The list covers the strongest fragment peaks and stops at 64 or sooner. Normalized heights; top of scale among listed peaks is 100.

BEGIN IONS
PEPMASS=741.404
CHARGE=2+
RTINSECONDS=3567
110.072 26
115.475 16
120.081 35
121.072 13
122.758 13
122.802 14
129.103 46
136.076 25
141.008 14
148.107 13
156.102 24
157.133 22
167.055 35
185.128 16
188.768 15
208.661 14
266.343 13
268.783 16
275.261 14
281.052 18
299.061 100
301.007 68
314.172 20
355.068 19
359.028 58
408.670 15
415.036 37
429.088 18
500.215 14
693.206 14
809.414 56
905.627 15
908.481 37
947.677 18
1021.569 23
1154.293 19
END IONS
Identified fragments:
- y7, 809.414
- y8 +V, 908.481
- y9 +L, 1021.569
- b2 +IA, 185.128
- b3 +E, 314.172
- y1-H2O, 129.103
- a2, 157.133
- imm. F, 120.081
ID: IAEFLVGFSNK[+72.0211]GK (35%) or other (65%)

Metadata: The sample was prepared from Frankliniella sp. BIOUG14947-G11. Proteins were digested with trypsin. MS2 spectra: HCD, acquired on Q Exactive HF.